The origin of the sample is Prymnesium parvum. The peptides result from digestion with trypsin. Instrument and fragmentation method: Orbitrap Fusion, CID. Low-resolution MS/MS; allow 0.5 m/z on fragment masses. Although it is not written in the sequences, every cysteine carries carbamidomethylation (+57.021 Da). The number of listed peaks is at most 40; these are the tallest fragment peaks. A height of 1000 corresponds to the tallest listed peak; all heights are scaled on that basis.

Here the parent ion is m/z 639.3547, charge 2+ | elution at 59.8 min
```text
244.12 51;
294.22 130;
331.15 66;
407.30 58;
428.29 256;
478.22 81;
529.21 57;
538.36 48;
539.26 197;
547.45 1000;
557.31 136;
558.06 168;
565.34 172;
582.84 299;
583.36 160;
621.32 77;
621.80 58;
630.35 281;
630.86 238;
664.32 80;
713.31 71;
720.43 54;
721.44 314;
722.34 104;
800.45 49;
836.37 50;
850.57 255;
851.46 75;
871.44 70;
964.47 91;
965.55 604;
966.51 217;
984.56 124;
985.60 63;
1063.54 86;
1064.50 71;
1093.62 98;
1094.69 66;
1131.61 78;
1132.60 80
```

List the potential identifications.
{"IAKDEGVSAIFK": "99%"}

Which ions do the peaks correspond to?
294.22 y2, 407.30 y3, 478.22 y4, 565.34 y5, 664.32 y6, 721.44 y7, 850.57 y8, 965.55 y9, 1093.62 y10, 547.45 y10++, 582.84 y11++, 428.29 b4, 557.31 b5, 713.31 b7, 800.45 b8, 871.44 b9, 984.56 b10, 1131.61 b11, 538.36 y10-H2O++, 539.26 b5-H2O, 529.21 a5, 630.35 precursor-H2O++, 722.34 y7 M+1, 851.46 y8 M+1, 985.60 b10 M+1, 1094.69 y10 M+1

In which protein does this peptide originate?
ADP/ATP translocase (AB1Y20_013165, A0AB34IJT9), residues 286 to 297.

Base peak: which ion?
m/z 547.45 is y10++: the last 10 residues (KDEGVSAIFK), charge 2+.